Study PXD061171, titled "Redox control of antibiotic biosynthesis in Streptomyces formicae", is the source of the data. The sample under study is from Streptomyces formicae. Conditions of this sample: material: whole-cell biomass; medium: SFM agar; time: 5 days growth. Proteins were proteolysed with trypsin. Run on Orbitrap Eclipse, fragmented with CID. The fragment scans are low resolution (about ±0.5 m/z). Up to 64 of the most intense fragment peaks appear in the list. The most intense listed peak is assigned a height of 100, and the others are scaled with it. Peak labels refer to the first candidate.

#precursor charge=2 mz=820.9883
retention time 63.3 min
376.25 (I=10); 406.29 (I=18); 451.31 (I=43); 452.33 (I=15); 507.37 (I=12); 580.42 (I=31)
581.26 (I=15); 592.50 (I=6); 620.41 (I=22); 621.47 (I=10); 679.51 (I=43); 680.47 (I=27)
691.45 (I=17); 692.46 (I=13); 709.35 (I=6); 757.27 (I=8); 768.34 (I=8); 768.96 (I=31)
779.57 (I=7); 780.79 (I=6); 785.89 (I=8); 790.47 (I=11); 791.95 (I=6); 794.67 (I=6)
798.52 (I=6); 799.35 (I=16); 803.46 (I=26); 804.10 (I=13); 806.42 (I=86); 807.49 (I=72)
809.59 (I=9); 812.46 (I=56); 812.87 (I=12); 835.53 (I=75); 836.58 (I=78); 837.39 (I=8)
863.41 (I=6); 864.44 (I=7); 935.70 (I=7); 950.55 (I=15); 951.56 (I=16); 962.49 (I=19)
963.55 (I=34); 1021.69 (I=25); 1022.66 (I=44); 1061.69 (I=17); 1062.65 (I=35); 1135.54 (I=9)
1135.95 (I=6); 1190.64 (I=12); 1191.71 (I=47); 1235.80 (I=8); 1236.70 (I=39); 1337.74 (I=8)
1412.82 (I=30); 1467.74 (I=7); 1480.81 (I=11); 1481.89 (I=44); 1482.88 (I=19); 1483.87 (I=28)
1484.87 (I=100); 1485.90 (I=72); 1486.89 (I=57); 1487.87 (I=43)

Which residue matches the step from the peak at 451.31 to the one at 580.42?
They sit 129.11 apart, and that matches glutamate (E) (residue mass 129.04).

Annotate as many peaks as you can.
451.31 -> y1, 580.42 -> y2, 679.51 -> y3, 835.53 -> y5, 950.55 -> y6, 1021.69 -> y7, 1235.80 -> y9, 406.29 -> b1, 507.37 -> b2, 620.41 -> b3, 691.45 -> b4, 806.42 -> b5, 863.41 -> b6, 962.49 -> b7, 1061.69 -> b8, 1190.64 -> b9, 592.50 -> a3, 812.46 -> precursor-H2O(2+), 452.33 -> y1 iso1, 581.26 -> y2 iso1, 621.47 -> b3 iso1

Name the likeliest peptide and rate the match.
(tmtpro)-TTIADGVVEK(tmtpro)
Reliability: 0.99
Could also be: none

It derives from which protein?
Asp23/Gls24 family envelope stress response protein (J4032_25265, A0ABY3WSQ7), residues 41 to 50 (shared; other genes: 1).